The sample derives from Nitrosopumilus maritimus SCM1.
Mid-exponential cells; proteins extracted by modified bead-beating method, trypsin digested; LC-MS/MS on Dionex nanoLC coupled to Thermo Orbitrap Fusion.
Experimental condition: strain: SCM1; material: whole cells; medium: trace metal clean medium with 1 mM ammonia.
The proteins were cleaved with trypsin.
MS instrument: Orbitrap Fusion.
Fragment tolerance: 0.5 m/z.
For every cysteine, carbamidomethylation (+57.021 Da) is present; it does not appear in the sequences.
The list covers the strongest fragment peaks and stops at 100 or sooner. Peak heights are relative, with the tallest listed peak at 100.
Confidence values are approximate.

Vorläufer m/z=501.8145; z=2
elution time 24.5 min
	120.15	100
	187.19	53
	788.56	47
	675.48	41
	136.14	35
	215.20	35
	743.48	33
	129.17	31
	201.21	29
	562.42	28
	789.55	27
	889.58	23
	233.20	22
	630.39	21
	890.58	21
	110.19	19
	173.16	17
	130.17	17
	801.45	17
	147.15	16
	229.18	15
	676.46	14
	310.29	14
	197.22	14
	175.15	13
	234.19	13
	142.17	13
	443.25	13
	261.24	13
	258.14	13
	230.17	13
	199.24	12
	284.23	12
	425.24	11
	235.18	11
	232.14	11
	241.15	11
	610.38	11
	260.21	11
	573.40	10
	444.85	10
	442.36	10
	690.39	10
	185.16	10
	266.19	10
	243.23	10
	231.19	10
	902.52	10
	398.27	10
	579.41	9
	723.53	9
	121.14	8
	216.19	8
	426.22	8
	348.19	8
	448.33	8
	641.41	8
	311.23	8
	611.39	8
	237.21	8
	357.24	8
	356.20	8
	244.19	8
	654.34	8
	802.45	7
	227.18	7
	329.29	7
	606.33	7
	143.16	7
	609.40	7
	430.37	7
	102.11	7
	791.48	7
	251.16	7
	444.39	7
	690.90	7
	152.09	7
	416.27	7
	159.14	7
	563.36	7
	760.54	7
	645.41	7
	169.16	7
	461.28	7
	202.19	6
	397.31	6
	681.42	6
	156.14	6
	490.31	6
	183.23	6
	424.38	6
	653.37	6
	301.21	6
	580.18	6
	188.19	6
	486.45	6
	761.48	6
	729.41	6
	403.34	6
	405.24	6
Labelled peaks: 147.15 [y1]; 234.19 [y2]; 448.33 [y4]; 562.42 [y5]; 675.48 [y6]; 788.56 [y7]; 889.58 [y8]; 215.20 [b2]; 129.17 [y1-H2O]; 430.37 [y4-H2O]; 197.22 [b2-H2O]; 310.29 [b3-H2O]; 187.19 [a2]; 563.36 [y5 isotope]; 676.46 [y6 isotope]; 789.55 [y7 isotope]
Candidates:
- LTLINTISK (confidence 0.99)
PTMs: none
Theoretical neutral mass: 1001.6121 Da
Share of listed intensity explained: 28%
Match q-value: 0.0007
Source protein: Chromosome segregation ATPase-like protein (Nmar_0754, A9A4G1)
Location: 379-387
Observed mass: 1001.614 Da
Residues the ladder does not order: T6-I7